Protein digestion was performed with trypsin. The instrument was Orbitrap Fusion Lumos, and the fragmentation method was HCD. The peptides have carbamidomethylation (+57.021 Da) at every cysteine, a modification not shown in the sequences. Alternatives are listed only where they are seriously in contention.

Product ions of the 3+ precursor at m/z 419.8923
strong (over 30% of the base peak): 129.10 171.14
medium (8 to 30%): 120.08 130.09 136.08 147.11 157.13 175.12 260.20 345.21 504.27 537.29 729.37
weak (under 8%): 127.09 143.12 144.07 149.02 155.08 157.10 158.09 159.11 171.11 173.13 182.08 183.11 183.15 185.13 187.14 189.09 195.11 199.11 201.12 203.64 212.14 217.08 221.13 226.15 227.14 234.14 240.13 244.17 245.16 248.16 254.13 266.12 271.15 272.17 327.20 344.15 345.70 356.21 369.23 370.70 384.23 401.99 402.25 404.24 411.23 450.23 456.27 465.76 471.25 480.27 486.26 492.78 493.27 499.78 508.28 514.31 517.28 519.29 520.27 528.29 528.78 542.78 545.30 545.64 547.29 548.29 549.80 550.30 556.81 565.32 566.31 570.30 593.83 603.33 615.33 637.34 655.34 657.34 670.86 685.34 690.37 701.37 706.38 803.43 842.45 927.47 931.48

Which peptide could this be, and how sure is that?
TPKGPSSVEDIK, 0.99

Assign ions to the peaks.
129.10: y(1)-H2O, 147.11: y(1), 260.20: y(2), 130.09: y(1)-NH3, 504.27: y(4), 655.34: b(7), 603.33: y(5), 384.23: b(4), 550.30: b(6)-H2O, 931.48: y(9), 637.34: b(7)-H2O, 171.11: a(2), 199.11: b(2), 570.30: y(11)-NH3++, 690.37: y(6), 486.26: y(4)-H2O, 327.20: b(3), 547.29: b(11)-H2O++

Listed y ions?
y1, y2, y4, y5, y6 and y9.